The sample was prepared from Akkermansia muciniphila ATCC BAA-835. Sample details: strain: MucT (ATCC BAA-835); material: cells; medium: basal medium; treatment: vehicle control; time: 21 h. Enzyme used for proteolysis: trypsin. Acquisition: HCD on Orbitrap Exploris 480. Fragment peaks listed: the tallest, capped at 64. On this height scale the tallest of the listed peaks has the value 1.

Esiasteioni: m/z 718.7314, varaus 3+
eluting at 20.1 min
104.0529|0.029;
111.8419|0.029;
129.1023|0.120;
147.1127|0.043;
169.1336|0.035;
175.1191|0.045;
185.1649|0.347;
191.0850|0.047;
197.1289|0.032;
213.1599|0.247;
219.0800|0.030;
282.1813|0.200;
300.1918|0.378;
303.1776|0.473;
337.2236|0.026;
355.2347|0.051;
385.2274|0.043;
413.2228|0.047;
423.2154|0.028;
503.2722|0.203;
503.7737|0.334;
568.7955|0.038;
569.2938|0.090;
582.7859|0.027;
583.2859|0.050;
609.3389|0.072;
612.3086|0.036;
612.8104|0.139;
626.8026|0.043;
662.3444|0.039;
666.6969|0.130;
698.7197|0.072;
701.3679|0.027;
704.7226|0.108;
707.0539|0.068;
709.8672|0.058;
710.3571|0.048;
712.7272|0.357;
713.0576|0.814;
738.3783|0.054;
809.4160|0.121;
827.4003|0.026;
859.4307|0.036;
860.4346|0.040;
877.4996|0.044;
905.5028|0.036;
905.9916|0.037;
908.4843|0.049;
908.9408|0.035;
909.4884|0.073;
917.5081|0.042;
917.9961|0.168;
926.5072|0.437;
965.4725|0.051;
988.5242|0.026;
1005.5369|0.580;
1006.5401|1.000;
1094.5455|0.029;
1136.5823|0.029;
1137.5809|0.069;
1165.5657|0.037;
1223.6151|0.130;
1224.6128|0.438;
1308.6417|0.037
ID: NIVLSRREVIEAERADQR
Est. probability: 0.60
Identified fragments: y1 = 175.1191, y2 = 303.1776, y7 2+ = 423.2154, b16 2+ = 926.5072, y7-H2O = 827.4003, y15-H2O 2+ = 905.5028, y15-NH3 2+ = 905.9916, b16-H2O 2+ = 917.5081, b16-NH3 2+ = 917.9961, prec-H2O 3+ = 712.7272, prec-NH3 3+ = 713.0576
Another precursor seems to contribute: LVSMPVAEGGYGKK, 2+, precursor 718.39. Ions: y1 = 147.1127, b2 = 213.1599, b3 = 300.1918, y6 = 609.3389, y7 = 738.3783, y8 = 809.4160, y9 = 908.4843, y10 = 1005.5369, y11 = 1136.5823, y12 = 1223.6151